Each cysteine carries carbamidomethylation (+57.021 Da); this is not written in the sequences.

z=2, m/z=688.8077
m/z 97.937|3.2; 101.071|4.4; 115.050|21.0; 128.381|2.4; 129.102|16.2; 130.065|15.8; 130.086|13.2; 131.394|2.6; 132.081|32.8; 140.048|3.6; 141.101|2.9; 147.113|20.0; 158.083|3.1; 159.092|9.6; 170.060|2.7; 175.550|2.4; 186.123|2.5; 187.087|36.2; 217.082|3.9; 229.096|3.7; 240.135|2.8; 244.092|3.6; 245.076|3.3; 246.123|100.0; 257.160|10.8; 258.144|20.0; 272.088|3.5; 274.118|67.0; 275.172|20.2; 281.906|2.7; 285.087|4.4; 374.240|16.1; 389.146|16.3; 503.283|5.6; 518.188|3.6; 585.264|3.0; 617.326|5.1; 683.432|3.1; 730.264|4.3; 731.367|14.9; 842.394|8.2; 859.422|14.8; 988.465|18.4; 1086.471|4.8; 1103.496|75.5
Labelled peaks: y1 +K at 147.113, y2 +Q at 275.172, y3 +V at 374.240, y4 +E at 503.283, y5 +N at 617.326, y6 +N at 731.367, y7 +Q at 859.422, y8 +E at 988.465, y9 +D at 1103.496, b2 +SW at 274.118, b3 +D at 389.146, b4 +E at 518.188, y1-H2O at 129.102, y1-NH3 at 130.086, y2-H2O at 257.160, y2-NH3 at 258.144, y7-NH3 at 842.394, y9-NH3 at 1086.471, a2 at 246.123, int(DE-CO) at 217.082, int(NE) at 244.092, int(DE) at 245.076, immonium Q at 101.071, immonium W at 159.092
Putative IDs: {"SWDEQNNEVQK": 0.99}
Modified residues: none; Intensity explained: 75%; Bond coverage: 9 of 10; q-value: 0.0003; Taxon: Nematostella vectensis; Order taken from the database: S1-W2

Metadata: organism=Nematostella vectensis. The protease here was trypsin. The spectra were recorded on Q Exactive. Processing: isotope clusters collapsed and converted to charge 1; other peaks left as measured.